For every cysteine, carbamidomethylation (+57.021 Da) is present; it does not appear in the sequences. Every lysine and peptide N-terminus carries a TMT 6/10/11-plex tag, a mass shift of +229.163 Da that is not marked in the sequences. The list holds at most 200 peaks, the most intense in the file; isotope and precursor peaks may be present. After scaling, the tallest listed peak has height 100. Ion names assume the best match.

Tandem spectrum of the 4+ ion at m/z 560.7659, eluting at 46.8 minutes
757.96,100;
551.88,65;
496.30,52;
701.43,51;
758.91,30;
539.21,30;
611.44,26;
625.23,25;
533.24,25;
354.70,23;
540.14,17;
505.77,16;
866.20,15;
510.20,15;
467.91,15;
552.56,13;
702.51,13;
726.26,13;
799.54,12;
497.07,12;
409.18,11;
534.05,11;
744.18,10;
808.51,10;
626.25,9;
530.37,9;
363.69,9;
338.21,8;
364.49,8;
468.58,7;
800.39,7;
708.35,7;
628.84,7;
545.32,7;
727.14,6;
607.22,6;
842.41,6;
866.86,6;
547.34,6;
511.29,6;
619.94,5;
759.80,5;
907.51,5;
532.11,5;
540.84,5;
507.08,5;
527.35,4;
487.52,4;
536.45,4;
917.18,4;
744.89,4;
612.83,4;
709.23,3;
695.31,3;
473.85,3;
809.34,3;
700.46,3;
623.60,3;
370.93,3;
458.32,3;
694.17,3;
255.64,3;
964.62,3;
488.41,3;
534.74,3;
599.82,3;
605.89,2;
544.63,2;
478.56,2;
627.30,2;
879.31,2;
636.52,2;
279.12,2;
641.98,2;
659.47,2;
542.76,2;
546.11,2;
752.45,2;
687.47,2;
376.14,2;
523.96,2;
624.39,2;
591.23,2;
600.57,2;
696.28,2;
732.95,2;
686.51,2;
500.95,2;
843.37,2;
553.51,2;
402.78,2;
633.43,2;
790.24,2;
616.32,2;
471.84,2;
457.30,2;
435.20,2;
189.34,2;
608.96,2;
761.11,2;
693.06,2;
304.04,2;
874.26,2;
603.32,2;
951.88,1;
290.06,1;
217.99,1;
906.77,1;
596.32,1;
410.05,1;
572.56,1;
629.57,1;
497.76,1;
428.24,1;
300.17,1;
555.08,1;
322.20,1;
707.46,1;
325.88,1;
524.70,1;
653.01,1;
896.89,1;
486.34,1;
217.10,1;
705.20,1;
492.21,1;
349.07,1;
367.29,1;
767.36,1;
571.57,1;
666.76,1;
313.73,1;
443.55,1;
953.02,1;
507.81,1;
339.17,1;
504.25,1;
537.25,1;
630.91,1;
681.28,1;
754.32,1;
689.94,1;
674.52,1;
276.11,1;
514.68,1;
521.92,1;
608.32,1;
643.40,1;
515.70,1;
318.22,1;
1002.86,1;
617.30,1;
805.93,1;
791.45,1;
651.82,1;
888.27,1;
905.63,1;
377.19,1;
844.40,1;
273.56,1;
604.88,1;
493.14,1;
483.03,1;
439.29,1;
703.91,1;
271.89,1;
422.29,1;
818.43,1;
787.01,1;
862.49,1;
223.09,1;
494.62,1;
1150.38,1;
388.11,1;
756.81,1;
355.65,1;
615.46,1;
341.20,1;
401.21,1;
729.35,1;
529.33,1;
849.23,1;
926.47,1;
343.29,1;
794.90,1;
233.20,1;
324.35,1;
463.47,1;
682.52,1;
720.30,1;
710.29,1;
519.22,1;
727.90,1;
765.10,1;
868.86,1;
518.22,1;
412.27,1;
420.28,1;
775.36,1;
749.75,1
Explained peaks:
y2	338.21
y6²⁺	363.69
y3	409.18
y3 iso1	410.05
b9³⁺	467.91
b2	496.30
b10³⁺	505.77
y4	510.20
y4 iso1	511.29
y13³⁺ or b11-H2O³⁺	533.24
b11³⁺	539.21
y5-H2O	607.22
y5-H2O iso1	608.32
b13³⁺	611.44
b9²⁺	701.43
y6-H2O	708.35
y6	726.26
y6 iso1	727.14
b10²⁺	757.96
y13²⁺ or b11-H2O²⁺	799.54
b11²⁺	808.51
b12²⁺	866.20
Peptide call: HEM(ox)PPHIY(ph)AITDTAYR (probable, 95%)
PTMs: oxidation on M3 and phosphorylation on Y8
Elemental formula: C94[13C]4H148N24[15N]O31PS
Mass error: +0.4 ppm
Share of listed intensity explained: 45%
Bond coverage: 7 of 15
Taxon: Homo sapiens
Measured neutral mass: 2239.034 Da

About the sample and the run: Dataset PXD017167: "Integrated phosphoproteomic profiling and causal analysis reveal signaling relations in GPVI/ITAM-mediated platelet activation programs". Species of origin: Homo sapiens. Platelet lysis in deoxycholate, trypsin digestion, anti-pTyr immunoaffinity enrichment then TiO2 phosphopeptide enrichment, TMT 10-plex labeling, 2D reversed-phase LC-MS/MS (SPS-MS3) on Orbitrap Fusion. Sample conditions: material: washed platelets; clinical group: healthy; extract: phosphotyrosine immunoaffinity enriched peptides. Protease for the digest: trypsin. The peptide ions were fragmented by CID; the mass spectrometer was Orbitrap Fusion ETD. Fragment masses are of low resolution, good to about 0.5 m/z.